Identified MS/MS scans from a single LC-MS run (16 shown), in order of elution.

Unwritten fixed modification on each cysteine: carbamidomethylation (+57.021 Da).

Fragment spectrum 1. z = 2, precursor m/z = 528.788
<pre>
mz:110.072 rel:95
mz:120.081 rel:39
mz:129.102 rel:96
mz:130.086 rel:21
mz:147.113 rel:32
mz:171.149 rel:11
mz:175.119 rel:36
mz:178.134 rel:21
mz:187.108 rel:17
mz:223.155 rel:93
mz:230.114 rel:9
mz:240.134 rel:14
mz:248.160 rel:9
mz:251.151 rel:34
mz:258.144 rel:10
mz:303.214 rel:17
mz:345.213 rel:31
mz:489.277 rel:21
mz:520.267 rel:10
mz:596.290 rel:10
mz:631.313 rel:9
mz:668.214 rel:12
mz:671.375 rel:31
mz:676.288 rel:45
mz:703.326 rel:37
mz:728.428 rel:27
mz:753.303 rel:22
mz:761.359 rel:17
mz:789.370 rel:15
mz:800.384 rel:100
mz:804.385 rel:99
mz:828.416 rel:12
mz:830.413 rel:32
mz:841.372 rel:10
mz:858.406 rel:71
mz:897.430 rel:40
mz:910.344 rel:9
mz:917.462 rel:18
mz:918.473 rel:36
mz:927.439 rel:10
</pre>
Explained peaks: 147.11 -> y1+, 248.16 -> y2+, 345.21 -> y3+, 671.38 -> y7+, 129.10 -> y1-H2O+, 130.09 -> y1-NH3+, 240.13 -> b2-NH3+, 520.27 -> parent-NH3++
Putative IDs:
#1 KQEPSAAPTK (highly likely)
PTMs: none
Formula: C45H77N13O16
Intensity explained: 19%
Measured neutral mass: 1055.561 Da

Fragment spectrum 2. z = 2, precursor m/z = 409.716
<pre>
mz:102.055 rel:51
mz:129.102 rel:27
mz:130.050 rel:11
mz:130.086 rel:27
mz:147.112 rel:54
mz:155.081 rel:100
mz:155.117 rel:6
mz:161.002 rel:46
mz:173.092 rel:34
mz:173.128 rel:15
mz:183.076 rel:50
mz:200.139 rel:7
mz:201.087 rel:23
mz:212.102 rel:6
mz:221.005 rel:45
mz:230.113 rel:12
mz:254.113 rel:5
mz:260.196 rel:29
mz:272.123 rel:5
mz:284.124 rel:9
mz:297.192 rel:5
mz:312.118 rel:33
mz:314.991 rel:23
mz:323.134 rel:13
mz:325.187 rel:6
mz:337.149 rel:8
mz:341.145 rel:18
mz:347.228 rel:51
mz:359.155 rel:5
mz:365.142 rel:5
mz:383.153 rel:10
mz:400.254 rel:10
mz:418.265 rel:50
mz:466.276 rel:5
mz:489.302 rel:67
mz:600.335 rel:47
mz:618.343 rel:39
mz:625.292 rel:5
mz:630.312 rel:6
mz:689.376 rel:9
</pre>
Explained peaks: 147.11 -> y1+, 260.20 -> y2+, 347.23 -> y3+, 418.27 -> y4+, 489.30 -> y5+, 618.34 -> y6+, 689.38 -> y7+, 201.09 -> b2+, 129.10 -> y1-H2O+, 130.09 -> y1-NH3+, 400.25 -> y4-H2O+, 600.34 -> y6-H2O+, 183.08 -> b2-H2O+, 312.12 -> b3-H2O+, 383.15 -> b4-H2O+, 102.06 -> a1+, 173.09 -> a2+, 212.10 -> int. AAS-H2O, 230.11 -> int. AAS, 254.11 -> int. AEA-H2O, 272.12 -> int. AEA, 359.16 -> int. EAAS
Putative IDs:
#1 EAEAASIK (almost certain)
PTMs: none
Formula: C34H59N9O14
Intensity explained: 66%
Measured neutral mass: 817.417 Da

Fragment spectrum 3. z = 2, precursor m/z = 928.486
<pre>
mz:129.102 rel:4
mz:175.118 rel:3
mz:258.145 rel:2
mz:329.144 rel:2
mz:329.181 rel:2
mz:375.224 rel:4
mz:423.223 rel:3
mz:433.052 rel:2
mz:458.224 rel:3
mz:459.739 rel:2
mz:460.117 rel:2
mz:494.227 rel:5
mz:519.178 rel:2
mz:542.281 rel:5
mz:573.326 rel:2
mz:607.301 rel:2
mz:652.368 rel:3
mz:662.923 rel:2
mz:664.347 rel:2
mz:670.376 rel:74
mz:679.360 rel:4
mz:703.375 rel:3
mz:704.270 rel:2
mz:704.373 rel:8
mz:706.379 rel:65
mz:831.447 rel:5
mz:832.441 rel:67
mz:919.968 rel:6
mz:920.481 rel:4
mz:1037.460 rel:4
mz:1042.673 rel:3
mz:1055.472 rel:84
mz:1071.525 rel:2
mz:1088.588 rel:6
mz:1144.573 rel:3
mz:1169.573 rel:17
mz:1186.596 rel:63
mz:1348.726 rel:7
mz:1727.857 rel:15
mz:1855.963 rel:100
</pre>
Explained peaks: 573.33 -> y5+, 670.38 -> y6+, 1348.73 -> y12+, 664.35 -> b5+, 1186.60 -> b10+, 129.10 -> y1-H2O+, 652.37 -> y6-H2O+, 1169.57 -> b10-NH3+, 919.97 -> parent-NH3++, 1855.96 -> parent+, 423.22 -> int. PPEV
Putative IDs:
#1 TKYDRPGRPDPPEVTK (highly likely)
PTMs: none
Formula: C81H130N24O26
Intensity explained: 48%
Measured neutral mass: 1854.957 Da

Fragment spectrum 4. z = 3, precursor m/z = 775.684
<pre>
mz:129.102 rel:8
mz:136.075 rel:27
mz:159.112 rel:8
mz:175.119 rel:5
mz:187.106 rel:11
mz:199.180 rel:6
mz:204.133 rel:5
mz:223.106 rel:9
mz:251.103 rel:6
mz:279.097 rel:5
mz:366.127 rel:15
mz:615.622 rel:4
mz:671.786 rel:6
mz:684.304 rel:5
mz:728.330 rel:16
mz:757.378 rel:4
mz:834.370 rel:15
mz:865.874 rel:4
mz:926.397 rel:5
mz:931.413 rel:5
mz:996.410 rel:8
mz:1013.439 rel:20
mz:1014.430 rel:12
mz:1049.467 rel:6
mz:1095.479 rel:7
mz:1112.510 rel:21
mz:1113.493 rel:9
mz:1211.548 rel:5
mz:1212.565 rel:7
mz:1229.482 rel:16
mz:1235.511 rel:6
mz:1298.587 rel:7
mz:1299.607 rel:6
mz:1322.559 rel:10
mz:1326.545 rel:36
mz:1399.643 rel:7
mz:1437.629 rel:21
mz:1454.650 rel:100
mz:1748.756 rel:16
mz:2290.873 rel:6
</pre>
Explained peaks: 204.13 -> y2+, 684.30 -> y6+, 1013.44 -> y9+, 1112.51 -> y10+, 1298.59 -> y12+, 1113.49 -> y21++, 187.11 -> b2+, 926.40 -> b9+, 1399.64 -> b14+, 129.10 -> y1-H2O+, 996.41 -> y9-NH3+, 1095.48 -> y10-NH3+, 865.87 -> y17-NH3++, 159.11 -> a2+, 366.13 -> int. SYD, 136.08 -> immonium Y
Putative IDs:
#1 VSYDLGSGM[Oxidation]TSVVSNQNHNDGK (highly likely)
PTMs: oxidation on M9
Formula: C94H149N29O38S
Intensity explained: 34%
Measured neutral mass: 2324.030 Da

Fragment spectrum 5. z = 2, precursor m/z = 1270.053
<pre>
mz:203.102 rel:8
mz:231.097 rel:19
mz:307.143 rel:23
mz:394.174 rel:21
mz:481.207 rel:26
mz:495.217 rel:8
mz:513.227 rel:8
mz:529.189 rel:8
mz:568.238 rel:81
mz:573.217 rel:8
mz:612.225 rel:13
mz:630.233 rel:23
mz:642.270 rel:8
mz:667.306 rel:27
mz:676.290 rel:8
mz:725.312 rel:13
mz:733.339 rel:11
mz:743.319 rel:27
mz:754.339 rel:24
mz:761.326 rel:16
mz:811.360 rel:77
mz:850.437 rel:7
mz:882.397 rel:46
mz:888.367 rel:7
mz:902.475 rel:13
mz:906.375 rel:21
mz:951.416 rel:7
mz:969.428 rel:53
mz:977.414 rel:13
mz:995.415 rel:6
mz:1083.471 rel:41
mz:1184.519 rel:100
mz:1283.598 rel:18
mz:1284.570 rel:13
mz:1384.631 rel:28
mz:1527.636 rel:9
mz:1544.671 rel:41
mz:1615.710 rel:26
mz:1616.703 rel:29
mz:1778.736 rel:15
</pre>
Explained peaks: 307.14 -> y2+, 394.17 -> y3+, 481.21 -> y4+, 568.24 -> y5+, 667.31 -> y6+, 754.34 -> y7+, 811.36 -> y8+, 882.40 -> y9+, 969.43 -> y10+, 1083.47 -> y11+, 1184.52 -> y12+, 1283.60 -> y13+, 1384.63 -> y14+, 1544.67 -> y15+, 1615.71 -> y16+, 231.10 -> b2+, 761.33 -> b8+, 951.42 -> y10-H2O+, 1527.64 -> y15-NH3+, 573.22 -> b6-H2O+, 630.23 -> b7-H2O+, 743.32 -> b8-H2O+, 906.38 -> b9-H2O+, 977.41 -> b10-H2O+, 203.10 -> a2+, 733.34 -> a8+, 1616.70 -> y16+ isotope
Putative IDs:
#1 TETSDGGLYACTVTNSAGSVSSSCK (almost certain)
PTMs: only the fixed ones
Formula: C100H163N29O44S2
Intensity explained: 87%
Measured neutral mass: 2538.091 Da

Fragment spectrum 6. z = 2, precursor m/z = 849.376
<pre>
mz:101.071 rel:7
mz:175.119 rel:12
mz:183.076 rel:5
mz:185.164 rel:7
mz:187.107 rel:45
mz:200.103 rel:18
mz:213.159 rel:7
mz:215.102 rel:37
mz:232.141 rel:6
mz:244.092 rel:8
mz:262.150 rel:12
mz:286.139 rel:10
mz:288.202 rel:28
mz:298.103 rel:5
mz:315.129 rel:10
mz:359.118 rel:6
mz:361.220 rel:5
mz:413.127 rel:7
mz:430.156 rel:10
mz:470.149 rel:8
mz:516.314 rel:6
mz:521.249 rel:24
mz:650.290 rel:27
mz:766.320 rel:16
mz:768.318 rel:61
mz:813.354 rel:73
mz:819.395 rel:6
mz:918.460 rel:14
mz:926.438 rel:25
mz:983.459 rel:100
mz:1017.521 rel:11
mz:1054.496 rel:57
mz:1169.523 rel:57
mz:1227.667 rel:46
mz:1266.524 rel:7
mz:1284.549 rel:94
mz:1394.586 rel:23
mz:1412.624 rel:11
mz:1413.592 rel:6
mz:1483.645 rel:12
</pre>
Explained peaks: 175.12 -> y1+, 262.15 -> y2+, 361.22 -> y3+, 521.25 -> y4+, 650.29 -> y5+, 813.35 -> y6+, 926.44 -> y7+, 983.46 -> y8+, 1054.50 -> y9+, 1169.52 -> y10+, 1284.55 -> y11+, 1483.65 -> y13+, 215.10 -> b2+, 286.14 -> b3+, 1394.59 -> y12-H2O+, 187.11 -> a2+, 200.10 -> int. AQ, 244.09 -> int. QD, 315.13 -> int. AQD, 359.12 -> int. QDD, 430.16 -> int. AQDD, 101.07 -> immonium Q
Putative IDs:
#1 DVAQDDAGLYECVSR (almost certain)
PTMs: only the fixed ones
Formula: C69H108N20O28S
Intensity explained: 72%
Measured neutral mass: 1696.737 Da

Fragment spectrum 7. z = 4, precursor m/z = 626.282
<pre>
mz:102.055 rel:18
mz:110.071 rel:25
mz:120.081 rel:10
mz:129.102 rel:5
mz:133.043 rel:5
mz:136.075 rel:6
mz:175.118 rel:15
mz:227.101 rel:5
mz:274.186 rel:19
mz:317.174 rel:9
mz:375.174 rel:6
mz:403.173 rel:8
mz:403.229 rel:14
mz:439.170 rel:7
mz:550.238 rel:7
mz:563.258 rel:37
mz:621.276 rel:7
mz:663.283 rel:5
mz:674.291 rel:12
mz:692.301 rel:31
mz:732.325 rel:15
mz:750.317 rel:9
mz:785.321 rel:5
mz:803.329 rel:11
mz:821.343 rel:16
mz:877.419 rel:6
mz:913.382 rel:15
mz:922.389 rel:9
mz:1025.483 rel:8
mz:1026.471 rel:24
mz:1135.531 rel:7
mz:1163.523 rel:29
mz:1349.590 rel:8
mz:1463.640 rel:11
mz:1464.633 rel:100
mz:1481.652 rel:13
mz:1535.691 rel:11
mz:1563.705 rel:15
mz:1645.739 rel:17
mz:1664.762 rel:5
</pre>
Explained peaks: 175.12 -> y1+, 274.19 -> y2+, 403.23 -> y3+, 563.26 -> y4+, 692.30 -> y5+, 821.34 -> y6+, 922.39 -> y7+, 1481.65 -> b12+, 674.29 -> y5-H2O+, 803.33 -> y6-H2O+, 403.17 -> b4-NH3+, 550.24 -> b5-NH3+, 621.28 -> b6-NH3+, 750.32 -> b7-NH3+, 375.17 -> b7-H2O++, 913.38 -> b8-NH3+, 1025.48 -> b9-H2O+, 1026.47 -> b9-NH3+, 1163.52 -> b10-NH3+, 1349.59 -> b11-NH3+, 1463.64 -> b12-H2O+, 1464.63 -> b12-NH3+, 732.33 -> b12-H2O++, 1563.71 -> b13-NH3+, 439.17 -> int. HWD, 102.06 -> immonium E, 110.07 -> immonium H, 120.08 -> immonium F, 133.04 -> immonium C(cam), 136.08 -> immonium Y
Putative IDs:
#1 QGPHFAEYLHWDVTEECEVR (highly likely)
PTMs: only the fixed ones
Formula: C111H156N30O35S
Intensity explained: 87%
Measured neutral mass: 2501.099 Da

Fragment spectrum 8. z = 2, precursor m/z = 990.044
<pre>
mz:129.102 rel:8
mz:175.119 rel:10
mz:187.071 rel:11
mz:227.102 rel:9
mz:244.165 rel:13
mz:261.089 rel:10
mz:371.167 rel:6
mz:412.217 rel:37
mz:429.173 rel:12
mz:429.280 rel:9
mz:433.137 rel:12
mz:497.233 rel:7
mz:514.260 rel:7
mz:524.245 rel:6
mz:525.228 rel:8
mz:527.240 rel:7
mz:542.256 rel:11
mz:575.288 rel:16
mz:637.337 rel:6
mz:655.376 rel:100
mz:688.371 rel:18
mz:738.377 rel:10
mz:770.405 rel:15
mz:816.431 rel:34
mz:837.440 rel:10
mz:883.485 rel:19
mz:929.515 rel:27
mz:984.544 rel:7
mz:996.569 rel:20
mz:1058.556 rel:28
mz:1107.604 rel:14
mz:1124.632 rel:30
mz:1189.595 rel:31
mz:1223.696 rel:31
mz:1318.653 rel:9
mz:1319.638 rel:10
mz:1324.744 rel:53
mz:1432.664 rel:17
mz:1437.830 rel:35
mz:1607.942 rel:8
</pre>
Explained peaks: 244.17 -> y2+, 429.28 -> y4+, 655.38 -> y6+, 770.41 -> y7+, 883.49 -> y8+, 996.57 -> y9+, 1124.63 -> y10+, 1223.70 -> y11+, 1324.74 -> y12+, 1437.83 -> y13+, 1607.94 -> y15+, 187.07 -> b2+, 429.17 -> b5+, 542.26 -> b6+, 129.10 -> y1-H2O+, 1107.60 -> y10-NH3+, 524.25 -> b6-H2O+, 525.23 -> b6-NH3+, 738.38 -> b8-H2O+, 837.44 -> b9-H2O+, 514.26 -> a6+, 227.10 -> int. PE, 412.22 -> int. PEGK
Putative IDs:
#1 DAGQGLLTVQILDPEGKPK (almost certain)
PTMs: none
Formula: C87H147N23O29
Intensity explained: 65%
Measured neutral mass: 1978.073 Da
Likely also present: MEGDLNEMEIQLSQANR/2 at m/z 989.45, with 175.12 -> y1+, 261.09 -> b2+, 433.14 -> b4+, 575.29 -> y5+, 688.37 -> y6+, 816.43 -> y7+, 929.52 -> y8+, 1058.56 -> y9+, 1189.60 -> y10+

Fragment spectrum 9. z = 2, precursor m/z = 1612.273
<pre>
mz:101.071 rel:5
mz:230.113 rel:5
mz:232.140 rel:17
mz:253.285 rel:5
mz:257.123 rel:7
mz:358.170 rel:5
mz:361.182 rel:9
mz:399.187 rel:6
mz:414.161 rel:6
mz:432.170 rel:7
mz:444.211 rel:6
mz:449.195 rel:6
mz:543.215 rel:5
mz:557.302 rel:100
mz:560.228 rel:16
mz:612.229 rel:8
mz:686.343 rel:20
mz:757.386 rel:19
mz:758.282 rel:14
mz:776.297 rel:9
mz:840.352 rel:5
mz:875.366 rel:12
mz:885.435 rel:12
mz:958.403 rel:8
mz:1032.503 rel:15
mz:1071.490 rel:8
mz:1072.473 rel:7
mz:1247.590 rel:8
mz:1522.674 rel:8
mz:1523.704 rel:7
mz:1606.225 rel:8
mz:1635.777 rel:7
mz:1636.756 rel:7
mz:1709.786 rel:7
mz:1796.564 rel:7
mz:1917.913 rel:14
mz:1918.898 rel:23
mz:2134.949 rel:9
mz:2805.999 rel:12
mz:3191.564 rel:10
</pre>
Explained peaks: 232.14 -> y2+, 361.18 -> y3+, 557.30 -> y5+, 686.34 -> y6+, 757.39 -> y7+, 885.44 -> y8+, 1032.50 -> y9+, 1247.59 -> y11+, 1635.78 -> y15+, 432.17 -> b4+, 560.23 -> b5+, 776.30 -> b7+, 875.37 -> b8+, 414.16 -> b4-H2O+, 758.28 -> b7-H2O+, 958.40 -> b9-H2O+, 1071.49 -> b10-H2O+, 1072.47 -> b10-NH3+, 230.11 -> int. TQ, 257.12 -> int. QQ, 358.17 -> int. TQQ, 101.07 -> immonium Q
Putative IDs:
#1 SDTQQSEVTLSEPSVLSSTSQFQAEPVEGR (highly likely)
PTMs: none
Formula: C134H215N37O55
Intensity explained: 67%
Measured neutral mass: 3222.531 Da

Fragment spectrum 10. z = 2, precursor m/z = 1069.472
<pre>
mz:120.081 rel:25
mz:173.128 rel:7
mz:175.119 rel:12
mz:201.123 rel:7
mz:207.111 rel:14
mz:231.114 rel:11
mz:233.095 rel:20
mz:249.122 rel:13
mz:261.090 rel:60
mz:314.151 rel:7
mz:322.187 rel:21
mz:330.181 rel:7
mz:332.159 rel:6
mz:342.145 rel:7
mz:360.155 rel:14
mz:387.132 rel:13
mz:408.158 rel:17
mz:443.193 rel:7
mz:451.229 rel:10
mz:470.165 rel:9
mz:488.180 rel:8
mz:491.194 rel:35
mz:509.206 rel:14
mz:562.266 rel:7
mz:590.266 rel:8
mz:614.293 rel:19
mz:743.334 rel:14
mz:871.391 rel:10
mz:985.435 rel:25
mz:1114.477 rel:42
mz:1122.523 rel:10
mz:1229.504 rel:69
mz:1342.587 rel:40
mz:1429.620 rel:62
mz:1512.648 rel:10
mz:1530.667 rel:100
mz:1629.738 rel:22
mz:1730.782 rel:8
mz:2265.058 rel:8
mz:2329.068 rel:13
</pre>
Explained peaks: 175.12 -> y1+, 322.19 -> y2+, 451.23 -> y3+, 614.29 -> y4+, 743.33 -> y5+, 871.39 -> y6+, 985.44 -> y7+, 1114.48 -> y8+, 1229.50 -> y9+, 1342.59 -> y10+, 1429.62 -> y11+, 1530.67 -> y12+, 1629.74 -> y13+, 1730.78 -> y14+, 261.09 -> b2+, 408.16 -> b3+, 509.21 -> b4+, 1512.65 -> y12-H2O+, 491.19 -> b4-H2O+, 590.27 -> b5-H2O+, 233.10 -> a2+, 173.13 -> int. TV-CO, 201.12 -> int. TV, 231.11 -> int. FT-H2O, 249.12 -> int. FT, 120.08 -> immonium F
Putative IDs:
#1 MEFTVTSLDENQEYEFR (almost certain)
PTMs: none
Formula: C93H136N22O34S
Intensity explained: 84%
Measured neutral mass: 2136.929 Da

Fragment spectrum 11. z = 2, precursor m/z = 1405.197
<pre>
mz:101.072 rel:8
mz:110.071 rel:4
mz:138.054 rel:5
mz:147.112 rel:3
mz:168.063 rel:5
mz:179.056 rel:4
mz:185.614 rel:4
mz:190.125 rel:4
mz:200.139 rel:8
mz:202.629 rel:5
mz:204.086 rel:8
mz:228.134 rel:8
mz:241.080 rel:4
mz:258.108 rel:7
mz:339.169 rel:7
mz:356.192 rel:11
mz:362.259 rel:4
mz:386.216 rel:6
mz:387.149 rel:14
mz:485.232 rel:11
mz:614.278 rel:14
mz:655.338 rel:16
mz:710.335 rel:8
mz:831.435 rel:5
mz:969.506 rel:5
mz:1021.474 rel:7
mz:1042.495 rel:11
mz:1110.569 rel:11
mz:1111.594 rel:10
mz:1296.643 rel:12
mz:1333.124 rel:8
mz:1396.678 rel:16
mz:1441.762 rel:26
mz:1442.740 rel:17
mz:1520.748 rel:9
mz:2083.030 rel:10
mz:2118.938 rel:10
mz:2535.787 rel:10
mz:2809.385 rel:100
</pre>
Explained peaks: 147.11 -> y1+, 655.34 -> y5+, 1110.57 -> y10+, 1296.64 -> y12+, 2083.03 -> y19+, 228.13 -> b2+, 356.19 -> b3+, 485.23 -> b4+, 614.28 -> b5+, 1042.50 -> b9+, 1520.75 -> y14-NH3+, 339.17 -> b3-NH3+, 710.34 -> b6-NH3+, 200.14 -> a2+, 1396.68 -> parent-NH3++, 2809.39 -> parent+, 387.15 -> int. QEE, 101.07 -> immonium Q, 110.07 -> immonium H
Putative IDs:
#1 NLQEEISDLTEQLGEGGKNVHELEK (highly likely)
PTMs: none
Formula: C118H193N33O46
Intensity explained: 65%
Measured neutral mass: 2808.379 Da

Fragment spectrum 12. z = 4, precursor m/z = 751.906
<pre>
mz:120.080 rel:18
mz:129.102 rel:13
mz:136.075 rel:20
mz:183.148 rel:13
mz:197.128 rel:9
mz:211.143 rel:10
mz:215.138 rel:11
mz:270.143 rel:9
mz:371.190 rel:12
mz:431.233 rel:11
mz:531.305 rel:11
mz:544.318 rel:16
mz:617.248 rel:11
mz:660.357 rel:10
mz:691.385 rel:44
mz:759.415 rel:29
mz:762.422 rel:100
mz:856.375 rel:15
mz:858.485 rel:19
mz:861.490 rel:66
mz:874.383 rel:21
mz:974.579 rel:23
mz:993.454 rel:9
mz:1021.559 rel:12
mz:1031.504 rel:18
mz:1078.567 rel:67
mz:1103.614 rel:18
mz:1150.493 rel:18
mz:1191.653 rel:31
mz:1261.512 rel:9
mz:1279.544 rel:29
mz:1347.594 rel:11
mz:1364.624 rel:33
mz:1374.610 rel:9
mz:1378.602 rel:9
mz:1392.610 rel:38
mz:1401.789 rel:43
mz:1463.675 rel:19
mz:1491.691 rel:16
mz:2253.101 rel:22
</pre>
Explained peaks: 531.31 -> y4+, 660.36 -> y5+, 858.49 -> y7+, 1021.56 -> y8+, 1078.57 -> y9+, 1191.65 -> y10+, 1401.79 -> y12+, 129.10 -> y1-H2O+, 270.14 -> b3-H2O+, 371.19 -> b4-H2O+, 136.08 -> immonium Y
Putative IDs:
#1 SSITLAWGKPVYDGGAPIIGYVVEMRPK (highly likely)
PTMs: none
Formula: C139H218N34O38S
Intensity explained: 27%
Measured neutral mass: 3003.595 Da

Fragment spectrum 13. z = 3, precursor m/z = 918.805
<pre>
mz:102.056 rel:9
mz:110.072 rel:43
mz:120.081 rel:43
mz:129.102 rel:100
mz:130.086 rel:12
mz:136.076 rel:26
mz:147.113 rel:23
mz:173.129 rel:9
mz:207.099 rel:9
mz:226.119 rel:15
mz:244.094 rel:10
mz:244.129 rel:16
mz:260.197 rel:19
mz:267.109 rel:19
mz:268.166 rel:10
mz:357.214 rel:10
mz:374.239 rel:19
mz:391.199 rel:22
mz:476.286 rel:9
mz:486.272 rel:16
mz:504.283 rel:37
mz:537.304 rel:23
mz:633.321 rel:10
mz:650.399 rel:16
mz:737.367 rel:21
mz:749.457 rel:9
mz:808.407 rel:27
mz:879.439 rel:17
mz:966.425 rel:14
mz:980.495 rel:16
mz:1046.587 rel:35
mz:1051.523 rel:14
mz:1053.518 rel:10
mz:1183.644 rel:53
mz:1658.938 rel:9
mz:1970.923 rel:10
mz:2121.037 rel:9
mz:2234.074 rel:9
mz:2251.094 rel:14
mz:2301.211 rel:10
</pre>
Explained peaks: 147.11 -> y1+, 260.20 -> y2+, 374.24 -> y3+, 537.30 -> y4+, 749.46 -> y6+, 1046.59 -> y9+, 1183.64 -> y10+, 2251.09 -> y19+, 391.20 -> b3+, 504.28 -> b4+, 633.32 -> b5+, 966.43 -> b8+, 129.10 -> y1-H2O+, 130.09 -> y1-NH3+, 357.21 -> y3-NH3+, 2234.07 -> y19-NH3+, 486.27 -> b4-H2O+, 244.13 -> b4-NH3++, 476.29 -> a4+, 267.11 -> int. HE, 268.17 -> int. PAV, 102.06 -> immonium E, 110.07 -> immonium H, 120.08 -> immonium F, 136.08 -> immonium Y
Putative IDs:
#1 FDKIEDM[Oxidation]AMLTFLHEPAVLYNLK (highly likely)
PTMs: oxidation on M7
Formula: C127H196N28O36S2
Intensity explained: 75%
Measured neutral mass: 2753.393 Da

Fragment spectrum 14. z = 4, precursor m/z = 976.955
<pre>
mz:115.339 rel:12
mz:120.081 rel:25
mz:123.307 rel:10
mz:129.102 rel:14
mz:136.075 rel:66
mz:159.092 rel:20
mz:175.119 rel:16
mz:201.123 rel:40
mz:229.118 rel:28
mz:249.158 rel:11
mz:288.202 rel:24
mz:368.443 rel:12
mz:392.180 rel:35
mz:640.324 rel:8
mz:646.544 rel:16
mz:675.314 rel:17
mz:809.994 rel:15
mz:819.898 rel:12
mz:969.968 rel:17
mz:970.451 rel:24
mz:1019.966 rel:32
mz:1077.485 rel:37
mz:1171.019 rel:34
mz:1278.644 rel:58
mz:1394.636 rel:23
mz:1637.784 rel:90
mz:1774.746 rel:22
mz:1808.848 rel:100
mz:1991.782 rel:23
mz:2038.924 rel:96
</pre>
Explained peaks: 175.12 -> y1+, 288.20 -> y2+, 1278.64 -> y10+, 1637.78 -> y13+, 1808.85 -> y15+, 2038.92 -> y17+, 1019.97 -> y17++, 1394.64 -> y23++, 229.12 -> b2+, 392.18 -> b3+, 1077.49 -> b19++, 201.12 -> a2+, 120.08 -> immonium F, 136.08 -> immonium Y, 159.09 -> immonium W
Putative IDs:
#1 DLYLASVFHATAFEWDTEGNPFDQDIYGREELR (highly likely)
PTMs: none
Formula: C177H250N44O57
Intensity explained: 74%
Measured neutral mass: 3903.791 Da

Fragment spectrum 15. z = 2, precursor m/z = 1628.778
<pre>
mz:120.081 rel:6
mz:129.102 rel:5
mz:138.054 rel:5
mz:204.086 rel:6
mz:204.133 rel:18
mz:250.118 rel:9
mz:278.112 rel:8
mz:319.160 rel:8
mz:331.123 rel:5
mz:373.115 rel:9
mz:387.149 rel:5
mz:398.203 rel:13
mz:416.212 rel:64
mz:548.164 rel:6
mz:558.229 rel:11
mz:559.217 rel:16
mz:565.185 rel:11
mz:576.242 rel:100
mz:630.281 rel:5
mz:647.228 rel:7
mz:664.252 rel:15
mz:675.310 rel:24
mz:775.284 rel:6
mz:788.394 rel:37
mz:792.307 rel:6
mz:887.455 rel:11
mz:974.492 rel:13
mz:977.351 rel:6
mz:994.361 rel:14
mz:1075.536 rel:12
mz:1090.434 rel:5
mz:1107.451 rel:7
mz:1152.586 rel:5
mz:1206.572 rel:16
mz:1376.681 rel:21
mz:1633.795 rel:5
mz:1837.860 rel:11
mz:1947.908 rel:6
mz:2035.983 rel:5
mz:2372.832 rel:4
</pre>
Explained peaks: 204.13 -> y2+, 319.16 -> y3+, 416.21 -> y4+, 576.24 -> y5+, 675.31 -> y6+, 788.39 -> y7+, 887.46 -> y8+, 974.49 -> y9+, 1075.54 -> y10+, 1206.57 -> y11+, 1376.68 -> y13+, 278.11 -> b2+, 565.19 -> b5+, 664.25 -> b6+, 792.31 -> b7+, 994.36 -> b9+, 1107.45 -> b10+, 129.10 -> y1-H2O+, 398.20 -> y4-H2O+, 558.23 -> y5-H2O+, 559.22 -> y5-NH3+, 548.16 -> b5-NH3+, 647.23 -> b6-NH3+, 775.28 -> b7-NH3+, 977.35 -> b9-NH3+, 1090.43 -> b10-NH3+, 250.12 -> a2+, 331.12 -> int. QSD, 373.12 -> int. CPD, 387.15 -> int. DGDV, 120.08 -> immonium F
Putative IDs:
#1 NYDGDVQSDILAQGFGSLGLMTSVLVCPDGK (almost certain)
PTMs: only the fixed ones
Formula: C140H222N36O49S2
Intensity explained: 90%
Measured neutral mass: 3255.541 Da

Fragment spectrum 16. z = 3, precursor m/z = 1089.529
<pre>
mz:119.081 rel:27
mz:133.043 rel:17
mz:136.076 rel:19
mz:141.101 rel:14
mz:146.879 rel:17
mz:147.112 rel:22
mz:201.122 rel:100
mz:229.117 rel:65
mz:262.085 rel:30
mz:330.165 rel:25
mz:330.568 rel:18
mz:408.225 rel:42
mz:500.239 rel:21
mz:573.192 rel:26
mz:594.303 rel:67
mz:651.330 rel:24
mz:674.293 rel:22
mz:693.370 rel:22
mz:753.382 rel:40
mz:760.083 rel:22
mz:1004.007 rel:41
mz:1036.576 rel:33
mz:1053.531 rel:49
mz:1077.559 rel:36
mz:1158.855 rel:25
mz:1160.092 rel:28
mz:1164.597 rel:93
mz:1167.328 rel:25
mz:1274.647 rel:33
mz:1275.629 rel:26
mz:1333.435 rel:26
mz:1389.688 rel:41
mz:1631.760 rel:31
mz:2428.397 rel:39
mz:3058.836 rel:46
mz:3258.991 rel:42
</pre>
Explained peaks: 147.11 -> y1+, 408.23 -> y3+, 594.30 -> y4+, 693.37 -> y5+, 1077.56 -> y9+, 1164.60 -> y10+, 651.33 -> y11++, 229.12 -> b2+, 330.17 -> b3+, 201.12 -> a2+, 133.04 -> immonium C(cam)
Putative IDs:
#1 DLTCTETQNVVFEVELSHSGIDVVWNFK (highly likely)
PTMs: only the fixed ones
Formula: C145H220N36O48S
Intensity explained: 41%
Measured neutral mass: 3265.565 Da

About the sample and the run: The sample material stems from Mus musculus. Digestion enzyme: trypsin. These spectra were measured on Q Exactive.